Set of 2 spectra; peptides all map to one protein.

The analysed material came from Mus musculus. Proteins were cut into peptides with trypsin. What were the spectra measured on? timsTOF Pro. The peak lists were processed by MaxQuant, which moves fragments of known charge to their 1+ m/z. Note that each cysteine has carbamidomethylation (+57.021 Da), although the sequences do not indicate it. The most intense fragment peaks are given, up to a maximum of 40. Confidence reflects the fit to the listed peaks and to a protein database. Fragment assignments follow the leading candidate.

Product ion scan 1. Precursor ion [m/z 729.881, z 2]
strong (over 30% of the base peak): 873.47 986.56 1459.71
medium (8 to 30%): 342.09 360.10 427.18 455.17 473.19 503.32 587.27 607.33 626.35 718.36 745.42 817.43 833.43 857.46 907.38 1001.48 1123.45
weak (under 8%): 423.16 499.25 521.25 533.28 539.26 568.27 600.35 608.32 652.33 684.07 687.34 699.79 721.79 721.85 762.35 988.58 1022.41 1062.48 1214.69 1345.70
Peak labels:
m/z 503.32: y5+
m/z 745.42: y7+ +NQ
m/z 873.47: y8+ +Q
m/z 986.56: y9+ +I
m/z 1214.69: y11+ +DI
m/z 360.10: b3+ +EDD
m/z 473.19: b4+ +I
m/z 342.09: b3-H2O+
m/z 455.17: b4-H2O+
m/z 568.27: b5-H2O+
Interpretation: EDDIIQNQSVLGK [0.90]

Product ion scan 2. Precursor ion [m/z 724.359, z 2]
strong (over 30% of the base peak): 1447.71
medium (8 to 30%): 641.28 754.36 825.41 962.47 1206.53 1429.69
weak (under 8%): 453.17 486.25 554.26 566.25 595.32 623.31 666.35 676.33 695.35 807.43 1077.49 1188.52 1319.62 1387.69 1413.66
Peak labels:
m/z 554.26: y4+
m/z 641.28: y5+ +S
m/z 754.36: y6+ +I
m/z 825.41: y7+ +A
m/z 962.47: y8+ +H
m/z 1077.49: y9+ +D
m/z 1206.53: y10+ +E
m/z 1319.62: y11+ +I
m/z 486.25: b4+
m/z 623.31: b5+ +H
m/z 807.43: b7+ +AI
m/z 1188.52: y10-H2O+
m/z 595.32: a5+
m/z 1447.71: p+
m/z 453.17: EDHA internal
Interpretation: KIEDHAISYTN(deam)R [0.90]

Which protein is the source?
CUB and zona pellucida-like domain-containing protein 1 (Cuzd1, P70412).

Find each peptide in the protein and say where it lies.
KIEDHAISYTNR (330-341), EDDIIQNQSVLGK (380-392).

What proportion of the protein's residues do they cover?
25 of 607 amino acid residues (4%).